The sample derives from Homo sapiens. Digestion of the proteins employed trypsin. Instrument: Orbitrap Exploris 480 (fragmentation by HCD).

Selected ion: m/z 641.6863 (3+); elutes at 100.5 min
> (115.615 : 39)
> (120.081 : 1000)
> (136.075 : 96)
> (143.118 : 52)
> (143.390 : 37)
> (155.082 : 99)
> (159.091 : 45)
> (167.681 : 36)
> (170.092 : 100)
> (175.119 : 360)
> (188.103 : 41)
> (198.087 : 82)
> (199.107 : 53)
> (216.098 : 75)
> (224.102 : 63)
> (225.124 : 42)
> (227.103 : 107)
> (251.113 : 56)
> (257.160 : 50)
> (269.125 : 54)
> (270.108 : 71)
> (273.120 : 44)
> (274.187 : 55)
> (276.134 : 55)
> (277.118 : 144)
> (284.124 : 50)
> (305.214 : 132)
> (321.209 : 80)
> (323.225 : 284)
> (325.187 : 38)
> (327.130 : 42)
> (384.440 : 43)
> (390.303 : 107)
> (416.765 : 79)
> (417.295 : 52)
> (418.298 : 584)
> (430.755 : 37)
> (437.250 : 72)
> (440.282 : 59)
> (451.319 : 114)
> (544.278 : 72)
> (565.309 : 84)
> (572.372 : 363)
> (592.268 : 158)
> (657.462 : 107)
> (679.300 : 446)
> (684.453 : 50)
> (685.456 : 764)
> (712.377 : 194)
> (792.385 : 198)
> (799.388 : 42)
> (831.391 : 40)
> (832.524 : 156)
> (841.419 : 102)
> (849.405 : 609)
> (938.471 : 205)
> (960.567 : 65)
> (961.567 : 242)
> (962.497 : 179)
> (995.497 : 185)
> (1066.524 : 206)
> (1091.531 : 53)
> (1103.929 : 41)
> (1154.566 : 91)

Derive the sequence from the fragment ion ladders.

The neutral mass is 1922.037 Da for the 3+ precursor at m/z 641.6863.

y series, C-terminal residue first, counted from water plus a proton (19.018):
y1 175.119: +156.101 = R
y? 592.268: +417.149 = a stretch of undetermined residues
y? 679.300: +87.032 = S
y? 792.385: +113.085 = L/I
y? 849.405: +57.020 = G
y? 962.497: +113.092 = L/I
y? 1091.531: +129.034 = E
Whole peptide (MH+) minus the last y ion: 831.51 = a stretch of undetermined residues

Beginning at a proton (1.007), read the b ions from the N-terminus:
b1 418.298: +417.291 = L/I with the terminal +304.21
b3 572.372: +154.074 = maybe G + P; order not shown
b4 685.456: +113.084 = L/I
b5 832.524: +147.068 = F
b6 961.567: +129.043 = E

That gives [+304.2071]-L[154.074 Da]LFELGLS[417.149 Da]R; these steps do not settle the rest. L is written for L/I.

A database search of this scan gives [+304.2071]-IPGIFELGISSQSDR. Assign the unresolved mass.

PG accounts for the 154.074 gap (calc. 154.074).
SQSD accounts for the 417.149 gap (calc. 417.150).
Peptide mass: 1922.043 Da (calculated).

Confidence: 99%
Assigned peaks: 120.081: immonium F | 155.082: PG internal | 175.119: y1 | 188.103: SQ-CO internal | 198.087: SQ-H2O internal | 216.098: SQ internal | 273.120: y2-NH3 | 277.118: FE internal | 305.214: whole tag | 390.303: a1 | 418.298: b1 | 544.278: PGIFE internal | 572.372: b3 | 592.268: y5 | 657.462: a4 | 679.300: y6 | 685.456: b4 | 792.385: y7 | 831.391: y8-H2O | 832.524: b5 | 849.405: y8 | 961.567: b6 | 962.497: y9 | 1091.531: y10